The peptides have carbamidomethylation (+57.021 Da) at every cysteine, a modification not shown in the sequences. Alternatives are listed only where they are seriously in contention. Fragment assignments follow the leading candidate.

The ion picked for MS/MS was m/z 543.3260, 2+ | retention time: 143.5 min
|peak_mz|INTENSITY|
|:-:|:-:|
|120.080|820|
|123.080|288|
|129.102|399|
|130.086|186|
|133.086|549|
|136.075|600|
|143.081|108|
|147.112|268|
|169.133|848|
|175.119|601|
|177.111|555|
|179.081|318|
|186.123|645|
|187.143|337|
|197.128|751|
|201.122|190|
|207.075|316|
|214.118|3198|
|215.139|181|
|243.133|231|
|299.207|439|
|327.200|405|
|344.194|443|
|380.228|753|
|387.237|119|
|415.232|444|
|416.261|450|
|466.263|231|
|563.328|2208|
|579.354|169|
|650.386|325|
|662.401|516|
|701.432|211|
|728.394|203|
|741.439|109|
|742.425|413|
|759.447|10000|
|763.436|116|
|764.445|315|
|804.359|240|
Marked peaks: 120.080 (imm F), 169.133 (int(PV-CO)), 175.119 (y1), 186.123 (a2), 197.128 (int(PV)), 214.118 (b2), 299.207 (a3), 327.200 (b3), 344.194 (int(PVF)), 380.228 (y7²⁺), 415.232 (int(PVFA)), 416.261 (y4), 563.328 (y5), 662.401 (y6), 741.439 (b7), 742.425 (y7-NH3), 759.447 (y7)
Peptide call: [+43.0058]-GLIPVFALGR
Conf.: confident, 99%
Mods: carbamylation on the N-terminus
Molecular formula: C51H84N14O12
Precursor mass error: -1.7 ppm
Bonds covered: 7 of 9
Observed mass: 1084.637 Da
Order not fixed by the main ion series: G1-L2, L8-G9

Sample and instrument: Species: Homo sapiens. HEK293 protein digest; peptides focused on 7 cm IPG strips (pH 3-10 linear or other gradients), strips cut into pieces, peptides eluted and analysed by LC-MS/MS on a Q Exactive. The peptides result from digestion with trypsin. The data were collected using HCD fragmentation.